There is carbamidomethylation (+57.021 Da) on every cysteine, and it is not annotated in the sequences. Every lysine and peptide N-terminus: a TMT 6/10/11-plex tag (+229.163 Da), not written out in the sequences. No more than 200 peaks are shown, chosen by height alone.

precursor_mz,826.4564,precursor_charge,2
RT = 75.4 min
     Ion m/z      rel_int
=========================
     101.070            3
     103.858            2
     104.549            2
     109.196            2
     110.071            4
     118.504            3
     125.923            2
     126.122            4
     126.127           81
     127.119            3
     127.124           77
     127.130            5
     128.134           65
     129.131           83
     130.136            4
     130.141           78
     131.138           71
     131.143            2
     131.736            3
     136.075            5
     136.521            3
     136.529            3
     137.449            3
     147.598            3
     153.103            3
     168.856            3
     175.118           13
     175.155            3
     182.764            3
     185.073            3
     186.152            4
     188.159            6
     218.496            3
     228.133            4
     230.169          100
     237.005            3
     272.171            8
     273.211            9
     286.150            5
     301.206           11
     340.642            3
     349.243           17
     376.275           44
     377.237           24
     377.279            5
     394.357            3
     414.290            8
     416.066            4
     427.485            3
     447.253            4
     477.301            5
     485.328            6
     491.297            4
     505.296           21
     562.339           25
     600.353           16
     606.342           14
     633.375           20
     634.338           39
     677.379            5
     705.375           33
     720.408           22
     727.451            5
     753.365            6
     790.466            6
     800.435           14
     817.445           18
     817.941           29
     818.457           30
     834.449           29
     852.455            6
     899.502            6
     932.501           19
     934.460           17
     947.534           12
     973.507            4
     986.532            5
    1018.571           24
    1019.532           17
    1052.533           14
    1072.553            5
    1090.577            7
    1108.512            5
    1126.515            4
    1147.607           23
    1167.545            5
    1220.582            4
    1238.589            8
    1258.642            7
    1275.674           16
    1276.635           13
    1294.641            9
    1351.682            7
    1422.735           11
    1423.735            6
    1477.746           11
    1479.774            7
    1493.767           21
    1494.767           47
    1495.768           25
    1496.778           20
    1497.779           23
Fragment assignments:
ion	m/z
y1	376.275
y3	562.339
y4	633.375
y5	720.408
y6	834.449
y7	947.534
y8	1018.571
y10	1275.674
b1	377.237
b2	505.296
b3	634.338
b4	705.375
b5	818.457
b6	932.501
b7	1019.532
b8	1090.577
b10	1276.635
b8-H2O	1072.553
a1	349.243
a2	477.301
a3	606.342
a4	677.379
a5	790.466
p-H2O 2+	817.445
p-NH3 2+	817.941
int LN	228.133
Q immonium	101.070
cleaved tag	230.169
tag reporter	126.122
tag reporter	126.127
tag reporter	127.119
tag reporter	127.124
tag reporter	127.130
tag reporter	128.134
tag reporter	129.131
tag reporter	130.136
tag reporter	130.141
tag reporter	131.138
tag reporter	131.143
y1 isotope	377.279
Possible peptides:
* FQEALNSAGEK [0.99]
Modifications: only the fixed ones
Elemental formula: C67[13C]8H120N16[15N]2O23
Calculated monoisotopic mass: 1650.8983 Da
Precursor mass error: -0.0 ppm
Matched intensity: 69%
Protein match: Thioredoxin domain-containing protein (A0ABI7Z5B6)
Protein positions: 7-17
Species: Felis catus
Measured neutral mass: 1650.898 Da
Specificity: one end was not made by the enzyme

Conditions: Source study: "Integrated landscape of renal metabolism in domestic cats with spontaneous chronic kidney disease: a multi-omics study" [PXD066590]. The material is from Felis catus. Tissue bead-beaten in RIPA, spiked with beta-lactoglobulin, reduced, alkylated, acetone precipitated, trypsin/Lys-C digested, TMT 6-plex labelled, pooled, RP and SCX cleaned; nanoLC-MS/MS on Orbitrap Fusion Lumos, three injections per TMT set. Digestion protease: trypsin. Acquisition was done on Orbitrap Fusion Lumos.